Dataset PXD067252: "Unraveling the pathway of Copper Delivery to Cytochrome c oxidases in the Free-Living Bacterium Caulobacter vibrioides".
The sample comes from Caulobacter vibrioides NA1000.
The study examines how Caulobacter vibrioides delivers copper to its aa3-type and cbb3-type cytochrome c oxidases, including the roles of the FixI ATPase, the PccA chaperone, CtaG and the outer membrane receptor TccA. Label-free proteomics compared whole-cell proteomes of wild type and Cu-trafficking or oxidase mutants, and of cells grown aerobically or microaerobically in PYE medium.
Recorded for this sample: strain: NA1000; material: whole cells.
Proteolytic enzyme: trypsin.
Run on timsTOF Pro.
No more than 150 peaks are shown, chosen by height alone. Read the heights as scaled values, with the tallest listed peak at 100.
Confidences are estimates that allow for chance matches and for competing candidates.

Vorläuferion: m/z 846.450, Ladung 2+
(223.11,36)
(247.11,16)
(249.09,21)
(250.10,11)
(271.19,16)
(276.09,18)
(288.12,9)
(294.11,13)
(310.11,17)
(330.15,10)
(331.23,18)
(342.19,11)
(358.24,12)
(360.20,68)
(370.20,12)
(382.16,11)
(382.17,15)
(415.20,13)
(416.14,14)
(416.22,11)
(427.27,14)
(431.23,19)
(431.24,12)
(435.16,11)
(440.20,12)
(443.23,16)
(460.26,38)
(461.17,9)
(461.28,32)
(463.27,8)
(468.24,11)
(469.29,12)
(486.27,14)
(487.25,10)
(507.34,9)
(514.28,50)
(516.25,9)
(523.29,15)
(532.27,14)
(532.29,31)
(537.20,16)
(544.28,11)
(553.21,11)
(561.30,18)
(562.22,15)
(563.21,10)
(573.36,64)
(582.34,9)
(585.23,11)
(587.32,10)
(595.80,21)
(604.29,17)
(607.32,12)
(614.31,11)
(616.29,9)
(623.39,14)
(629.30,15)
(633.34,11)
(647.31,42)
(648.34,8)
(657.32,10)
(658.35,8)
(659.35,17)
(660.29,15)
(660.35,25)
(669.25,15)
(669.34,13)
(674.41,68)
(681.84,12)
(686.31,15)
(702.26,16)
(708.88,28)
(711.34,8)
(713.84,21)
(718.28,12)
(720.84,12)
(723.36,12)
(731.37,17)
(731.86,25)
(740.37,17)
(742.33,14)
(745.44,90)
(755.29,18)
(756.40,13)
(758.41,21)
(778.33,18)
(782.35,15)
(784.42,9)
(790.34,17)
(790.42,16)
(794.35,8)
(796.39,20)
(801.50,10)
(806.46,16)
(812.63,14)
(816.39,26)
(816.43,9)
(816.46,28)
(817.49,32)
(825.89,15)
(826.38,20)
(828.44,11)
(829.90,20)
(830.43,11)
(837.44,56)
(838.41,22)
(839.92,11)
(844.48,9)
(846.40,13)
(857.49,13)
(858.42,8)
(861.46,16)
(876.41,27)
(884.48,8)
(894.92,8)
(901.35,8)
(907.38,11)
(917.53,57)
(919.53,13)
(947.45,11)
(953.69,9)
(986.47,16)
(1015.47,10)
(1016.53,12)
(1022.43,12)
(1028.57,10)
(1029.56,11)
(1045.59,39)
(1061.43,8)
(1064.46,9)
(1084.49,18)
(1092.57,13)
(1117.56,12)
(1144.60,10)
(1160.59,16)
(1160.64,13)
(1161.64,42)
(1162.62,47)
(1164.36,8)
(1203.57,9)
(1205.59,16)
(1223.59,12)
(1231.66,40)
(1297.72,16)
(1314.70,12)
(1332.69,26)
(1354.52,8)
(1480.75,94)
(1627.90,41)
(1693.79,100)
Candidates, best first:
* IVM[+15.9949]TADQTAATLELAK, secure, 99%
Explained intensity: 30%; Bond coverage: 11 of 15; Protein match: Outer membrane pilus secretion channel CpaC (cpaC, A0A0H3CC36); Position in protein: 77-92; Observed mass: 1690.885 Da; Order not shown by the fragments: I1-V2, L12-E13, L14-K16
Interpreted peaks: int(TAD) 288.12, y3 331.23, b3-H2O 342.19, b3 360.20, int(M[+15.9949]TAD) 435.16, b4-H2O 443.23, b5-H2O 514.28, y10++ 523.29, b5 532.27, y5 573.36, y12-H2O++ 607.32, b6-H2O 629.30, b6 647.31, y13-NH3++ 658.35, y6 674.41, y14-H2O++ 731.37, y14-NH3++ 731.86, y14++ 740.37, y7 745.44, precursor-H2O++ 837.44, b8 876.41, y9 917.53, b9 947.45, y10-NH3 1028.57, y10 1045.59, y11 1160.64, y12 1231.66, y13-H2O 1314.70, y13 1332.69